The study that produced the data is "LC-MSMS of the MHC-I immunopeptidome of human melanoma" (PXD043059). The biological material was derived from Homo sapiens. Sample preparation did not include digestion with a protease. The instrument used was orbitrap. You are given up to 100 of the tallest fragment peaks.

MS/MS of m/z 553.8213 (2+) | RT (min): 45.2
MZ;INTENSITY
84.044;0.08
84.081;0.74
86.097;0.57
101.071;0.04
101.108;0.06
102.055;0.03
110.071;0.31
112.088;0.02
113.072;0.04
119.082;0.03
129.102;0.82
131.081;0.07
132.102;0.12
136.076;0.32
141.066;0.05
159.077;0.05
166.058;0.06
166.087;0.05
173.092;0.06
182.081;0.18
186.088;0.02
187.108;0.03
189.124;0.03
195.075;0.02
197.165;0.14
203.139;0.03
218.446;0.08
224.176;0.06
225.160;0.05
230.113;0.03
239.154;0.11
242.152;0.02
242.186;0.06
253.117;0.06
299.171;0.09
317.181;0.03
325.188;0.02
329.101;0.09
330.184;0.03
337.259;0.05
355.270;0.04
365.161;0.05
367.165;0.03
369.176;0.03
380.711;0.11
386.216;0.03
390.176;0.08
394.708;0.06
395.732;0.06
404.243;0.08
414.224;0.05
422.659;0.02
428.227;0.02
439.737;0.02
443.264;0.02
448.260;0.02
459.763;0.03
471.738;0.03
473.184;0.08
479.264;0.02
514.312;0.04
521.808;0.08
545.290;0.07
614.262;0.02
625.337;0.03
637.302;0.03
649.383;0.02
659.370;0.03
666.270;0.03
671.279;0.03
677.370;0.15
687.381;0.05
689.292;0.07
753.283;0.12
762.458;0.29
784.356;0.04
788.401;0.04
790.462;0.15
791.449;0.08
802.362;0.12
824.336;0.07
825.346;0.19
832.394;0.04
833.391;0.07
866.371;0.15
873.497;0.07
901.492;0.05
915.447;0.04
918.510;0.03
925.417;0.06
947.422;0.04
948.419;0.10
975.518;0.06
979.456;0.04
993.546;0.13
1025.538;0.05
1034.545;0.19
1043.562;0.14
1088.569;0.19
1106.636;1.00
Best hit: TQRKYIQGL
Reliability: high, 99%
Other contenders: -
Mods: none | Formula: C49H83N15O14 | Calculated monoisotopic mass: 1105.6244 Da | Share of listed intensity explained: 42% | Bond coverage: 7 of 8 | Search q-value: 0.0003 | Protein: Pre-mRNA-splicing factor 18 (PRPF18, Q99633) | Protein positions: 310-318
Marked peaks:
  1106.64 precursor
  84.08 immonium K-NH3
  86.10 immonium L/I
  136.08 immonium Y
  762.46 a6
  677.37 b5
  790.46 b6
  132.10 y1
  299.17 y3-H2O
  84.04 immonium Q-NH3
  975.52 b8
  101.11 immonium K
  395.73 b6++
  901.49 b7-NH3
  514.31 b4
  101.07 immonium Q
  189.12 y2
  230.11 b2
  659.37 b5-H2O
  386.22 b3
  330.18 b5-H2O++
  459.76 b7++
  918.51 b7
  317.18 y3
  649.38 a5
  479.26 b8-H2O++
  112.09 immonium R-NH3
Likely co-fragmented peptide: KLISEM(ox)HSF (2+, m/z 554.28): y1 166.09, b2 242.19, y2 253.12, b3 355.27, y3 390.18, y6 753.28, y7 866.37, y8 979.46